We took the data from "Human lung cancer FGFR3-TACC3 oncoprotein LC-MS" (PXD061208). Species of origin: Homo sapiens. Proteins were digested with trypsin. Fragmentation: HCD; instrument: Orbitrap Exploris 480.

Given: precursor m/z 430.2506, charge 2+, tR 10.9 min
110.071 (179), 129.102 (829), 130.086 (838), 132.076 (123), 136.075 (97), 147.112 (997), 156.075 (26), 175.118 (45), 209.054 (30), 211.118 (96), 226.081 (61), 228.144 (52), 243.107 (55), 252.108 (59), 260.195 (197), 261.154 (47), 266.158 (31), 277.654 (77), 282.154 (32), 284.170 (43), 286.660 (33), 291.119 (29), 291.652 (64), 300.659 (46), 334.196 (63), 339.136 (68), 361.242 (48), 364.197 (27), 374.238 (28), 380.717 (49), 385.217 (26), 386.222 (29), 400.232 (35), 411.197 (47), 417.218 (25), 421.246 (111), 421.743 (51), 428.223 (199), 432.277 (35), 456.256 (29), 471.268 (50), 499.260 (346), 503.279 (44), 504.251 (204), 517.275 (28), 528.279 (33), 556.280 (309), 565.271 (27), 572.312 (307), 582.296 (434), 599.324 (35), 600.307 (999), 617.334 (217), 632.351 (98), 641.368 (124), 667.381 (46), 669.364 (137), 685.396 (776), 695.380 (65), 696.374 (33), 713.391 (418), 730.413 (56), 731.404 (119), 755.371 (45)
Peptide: ARAEATLK - 99%
Molecular formula: C36H66N12O12
Monoisotopic mass: 858.4923 Da
Intensity explained: 71%
Bonds covered: 5 of 7
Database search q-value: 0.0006
Protein match: Eukaryotic translation initiation factor 5B (EIF5B, O60841)
Species: Homo sapiens
Precursor neutral mass: 858.487 Da
Ion assignments:
110.071 179 ?
129.102 829 y1-H2O
130.086 838 y1-NH3
132.076 123 ?
136.075 97 ?
147.112 997 y1
156.075 26 ?
175.118 45 ?
209.054 30 ?
211.118 96 b2-NH3
226.081 61 ?
228.144 52 b2
243.107 55 ?
252.108 59 ?
260.195 197 y2
261.154 47 ?
266.158 31 ?
277.654 77 ?
282.154 32 b3-NH3
284.170 43 ?
286.660 33 ?
291.119 29 ?
291.652 64 b6-H2O^2
300.659 46 b6^2
334.196 63 ?
339.136 68 ?
361.242 48 y3
364.197 27 ?
374.238 28 ?
380.717 49 ?
385.217 26 ?
386.222 29 y7-NH3^2
400.232 35 ?
411.197 47 b4-NH3
417.218 25 ?
421.246 111 parent-H2O^2
421.743 51 ?
428.223 199 b4
432.277 35 y4
456.256 29 ?
471.268 50 a5
499.260 346 b5
503.279 44 ?
504.251 204 ?
517.275 28 ?
528.279 33 ?
556.280 309 ?
565.271 27 ?
572.312 307 a6
582.296 434 b6-H2O
599.324 35 ?
600.307 999 b6
617.334 217 ?
632.351 98 ?
641.368 124 ?
667.381 46 ?
669.364 137 ?
685.396 776 a7
695.380 65 b7-H2O
696.374 33 ?
713.391 418 b7
730.413 56 ?
731.404 119 ?
755.371 45 ?